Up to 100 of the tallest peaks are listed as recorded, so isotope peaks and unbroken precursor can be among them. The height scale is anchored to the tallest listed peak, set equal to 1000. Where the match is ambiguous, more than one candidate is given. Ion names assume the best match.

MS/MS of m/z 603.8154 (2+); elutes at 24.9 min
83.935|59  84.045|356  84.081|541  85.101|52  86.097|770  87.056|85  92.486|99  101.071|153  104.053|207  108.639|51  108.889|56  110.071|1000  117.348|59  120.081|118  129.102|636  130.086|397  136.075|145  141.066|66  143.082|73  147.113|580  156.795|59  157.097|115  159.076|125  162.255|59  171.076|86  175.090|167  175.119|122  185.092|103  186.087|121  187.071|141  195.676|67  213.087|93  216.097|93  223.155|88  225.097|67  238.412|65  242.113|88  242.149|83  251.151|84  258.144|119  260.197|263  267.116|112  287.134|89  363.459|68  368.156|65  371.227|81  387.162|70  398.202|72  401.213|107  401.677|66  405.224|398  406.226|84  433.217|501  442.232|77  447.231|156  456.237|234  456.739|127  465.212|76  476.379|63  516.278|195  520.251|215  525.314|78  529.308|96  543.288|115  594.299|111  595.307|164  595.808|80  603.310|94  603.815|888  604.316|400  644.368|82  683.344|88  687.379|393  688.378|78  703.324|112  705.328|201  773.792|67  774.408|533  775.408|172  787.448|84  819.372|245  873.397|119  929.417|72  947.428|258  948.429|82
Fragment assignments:
| m/z | ion |
|---|---|
| 147.113 | y1 |
| 260.197 | y2 |
| 687.379 | y6 |
| 774.408 | y7 |
| 456.237 | y8++ |
| 433.217 | b4 |
| 520.251 | b5 |
| 705.328 | b7 |
| 819.372 | b8 |
| 947.428 | b9 |
| 129.102 | y1-H2O |
| 130.086 | y1-NH3 |
| 371.227 | y3-NH3 |
| 447.231 | y8-H2O++ |
| 401.677 | b8-NH3++ |
| 929.417 | b9-H2O |
| 465.212 | b9-H2O++ |
| 84.045 | a1 |
| 405.224 | a4 |
| 595.307 | prec-NH3++ |
| 603.815 | prec++ |
| 186.087 | internal GQ |
| 223.155 | internal LH-CO |
| 225.097 | internal HS |
| 242.149 | internal QL |
| 251.151 | internal LH |
| 387.162 | internal SGQN |
| 84.081 | Imm-K-NH3 |
| 86.097 | Imm-L/I |
| 87.056 | Imm-N |
| 101.071 | Imm-Q |
| 110.071 | Imm-H |
| 406.226 | a4 iso1 |
| 456.739 | y8++ iso1 |
| 595.808 | prec-NH3++ iso1 |
| 604.316 | prec++ iso1 |
| 688.378 | y6 iso1 |
| 775.408 | y7 iso1 |
| 948.429 | b9 iso1 |
First choice: (pyro)-QALHSGQNQLK
Certainty: 0.99
Calculated monoisotopic mass: 1205.6153 Da
Precursor mass error: +0.8 ppm
Backbone bonds with an ion: 7 of 10
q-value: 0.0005
Protein: Delta-1-pyrroline-5-carboxylate synthase (ALDH18A1, A0A671WVP4)
Location: 120-130
Protein's organism: Sparus aurata
Precursor neutral mass: 1205.616 Da

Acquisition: Organism of origin: Sparus aurata. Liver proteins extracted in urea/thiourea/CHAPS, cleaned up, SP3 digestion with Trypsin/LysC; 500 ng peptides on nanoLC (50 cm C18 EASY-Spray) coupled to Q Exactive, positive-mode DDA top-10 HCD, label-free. Experimental condition: material: liver; trial: net handling; time: 45 days. Proteolytic enzyme: trypsin. Run on Q Exactive.